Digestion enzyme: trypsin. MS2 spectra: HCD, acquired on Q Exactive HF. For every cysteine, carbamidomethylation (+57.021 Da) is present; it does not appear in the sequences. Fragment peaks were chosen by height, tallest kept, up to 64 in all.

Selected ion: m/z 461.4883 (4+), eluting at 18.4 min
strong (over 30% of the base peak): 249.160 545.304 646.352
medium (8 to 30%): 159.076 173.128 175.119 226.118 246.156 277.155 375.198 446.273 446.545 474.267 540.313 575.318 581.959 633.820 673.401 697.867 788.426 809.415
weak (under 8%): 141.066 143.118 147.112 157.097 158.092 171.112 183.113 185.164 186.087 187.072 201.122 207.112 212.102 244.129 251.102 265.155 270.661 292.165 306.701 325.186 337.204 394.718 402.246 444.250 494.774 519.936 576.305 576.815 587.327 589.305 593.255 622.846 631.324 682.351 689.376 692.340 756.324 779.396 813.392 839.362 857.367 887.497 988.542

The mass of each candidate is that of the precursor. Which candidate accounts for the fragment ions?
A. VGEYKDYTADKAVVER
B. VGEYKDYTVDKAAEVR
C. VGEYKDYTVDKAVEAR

C, namely VGEYKDYTVDKAVEAR. Count the b and y ions that match: 12 for A, 18 for B and 20 for C.

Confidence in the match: very high
Assignments: 545.304: y(5), 246.156: y(2), 788.426: y(7), 474.267: y(4), 175.119: y(1), 673.401: y(6), 633.820: y(11)(2+), 581.959: y(15)(3+), 375.198: y(3), 697.867: y(12)(2+), 337.204: y(6)(2+), 394.718: y(7)(2+), 157.097: b(2), 576.305: y(10)(2+), 887.497: y(8), 779.396: y(13)(2+), 494.774: y(9)(2+), 158.092: y(1)-NH3, 988.542: y(9), 519.936: y(13)(3+), 444.250: y(8)(2+)
Probably co-isolated: LYAESLAR (2+, m/z 461.75): 277.155: b(2), 446.273: y(4), 575.318: y(5), 646.352: y(6), 809.415: y(7)